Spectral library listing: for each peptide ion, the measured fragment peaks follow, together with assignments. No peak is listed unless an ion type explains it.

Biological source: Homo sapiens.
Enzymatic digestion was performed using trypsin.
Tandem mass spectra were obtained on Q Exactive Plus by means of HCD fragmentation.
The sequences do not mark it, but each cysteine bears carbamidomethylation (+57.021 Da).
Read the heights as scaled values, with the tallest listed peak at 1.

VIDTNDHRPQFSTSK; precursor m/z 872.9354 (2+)
```
129.10 : 0.54 y1-H2O
130.09 : 0.09 y1-NH3
147.11 : 0.36 y1
185.16 : 0.61 a2
213.16 : 0.33 b2
217.08 : 0.08 int(DT)
234.14 : 0.24 y2
328.19 : 0.13 b3
335.19 : 0.27 y3
422.22 : 0.21 y4
446.15 : 0.11 int(DTND)
476.23 : 0.11 b8(2+)
526.25 : 0.27 b5-NH3
544.28 : 0.21 y9(2+)
569.29 : 0.11 y5
658.30 : 0.29 b6
700.34 : 0.11 y12-H2O(2+)
709.34 : 0.55 y12(2+)
747.36 : 0.10 b13-H2O(2+)
758.35 : 0.12 y13-NH3(2+)
766.85 : 0.48 y13(2+)
790.88 : 0.09 b14-H2O(2+)
794.40 : 0.53 y7
863.93 : 0.65 precursor-H2O(2+)
864.43 : 1.00 precursor-NH3(2+)
950.50 : 0.11 y8
951.47 : 0.38 b8
1087.57 : 0.69 y9
1202.59 : 0.10 y10
1532.70 : 0.33 y13
```
Chance of being right: 0.99

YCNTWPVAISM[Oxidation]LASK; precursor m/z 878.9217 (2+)
```
129.10 : 0.13 y1-H2O
130.09 : 0.08 y1-NH3
136.08 : 0.40 immonium Y
147.11 : 0.13 y1
159.09 : 0.20 immonium W
268.17 : 0.06 int(PVA)
296.11 : 0.07 a2
305.18 : 0.06 y3
324.10 : 0.40 b2
358.12 : 0.10 int(CNT-H2O)
376.13 : 0.09 int(CNT)
438.14 : 0.11 b3
521.18 : 0.21 b4-H2O
539.19 : 0.19 b4
588.34 : 0.06 y6-CH4SO
652.33 : 0.14 y6
707.26 : 0.13 b5-H2O
765.42 : 0.08 y7
836.46 : 0.12 y8
968.58 : 0.51 y10-CH4SO
1032.58 : 1.00 y10
1154.66 : 0.08 y11-CH4SO
1218.66 : 0.11 y11
1433.74 : 0.06 y13
```
Chance of being right: 0.99

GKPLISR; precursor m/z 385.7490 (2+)
```
60.05 : 0.05 immonium S
70.07 : 0.54 immonium P
84.08 : 0.33 immonium K-NH3
86.10 : 0.77 immonium L/I
112.09 : 0.07 immonium R-NH3
158.09 : 0.05 y1-NH3
169.10 : 0.13 b2-NH3
175.12 : 0.29 y1
186.12 : 0.38 b2
262.15 : 0.04 y2
293.19 : 0.57 y5(2+)
375.24 : 0.22 y3
488.32 : 0.17 y4
585.37 : 1.00 y5
```
Chance of being right: 0.95